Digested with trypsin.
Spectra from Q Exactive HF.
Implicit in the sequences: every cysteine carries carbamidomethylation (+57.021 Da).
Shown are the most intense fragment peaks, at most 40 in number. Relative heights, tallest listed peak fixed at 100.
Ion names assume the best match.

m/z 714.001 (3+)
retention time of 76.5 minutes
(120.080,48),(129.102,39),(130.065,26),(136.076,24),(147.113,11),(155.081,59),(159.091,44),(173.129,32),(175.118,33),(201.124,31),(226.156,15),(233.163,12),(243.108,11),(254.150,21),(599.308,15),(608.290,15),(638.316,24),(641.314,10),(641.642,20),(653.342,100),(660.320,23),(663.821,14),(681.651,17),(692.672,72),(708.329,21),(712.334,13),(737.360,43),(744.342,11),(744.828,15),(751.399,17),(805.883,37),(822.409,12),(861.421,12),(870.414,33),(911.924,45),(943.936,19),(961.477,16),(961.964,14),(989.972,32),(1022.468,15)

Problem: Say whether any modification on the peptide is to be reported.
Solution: Reportable modification: yes; oxidation on M4.

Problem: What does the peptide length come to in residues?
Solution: It has 18 residues.

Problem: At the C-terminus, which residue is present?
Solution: R (arginine).

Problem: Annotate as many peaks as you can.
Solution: y5 = 653.342; prec-CH4SO+++ = 692.672; b2 = 155.081; immonium F = 120.080; y12++ = 737.360; y13++ = 805.883; y14++ = 870.414; y1 = 175.118; b3 = 254.150; prec-NH3+++ = 708.329; y15++ = 943.936; y17+++ = 681.651; y10++ = 599.308; a3 = 226.156; y11++ = 663.821; y14-H2O++ = 861.421; b13++ = 744.342

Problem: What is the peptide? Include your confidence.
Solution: PGVM[+15.9949]EHFETATRDPSFFR (99%)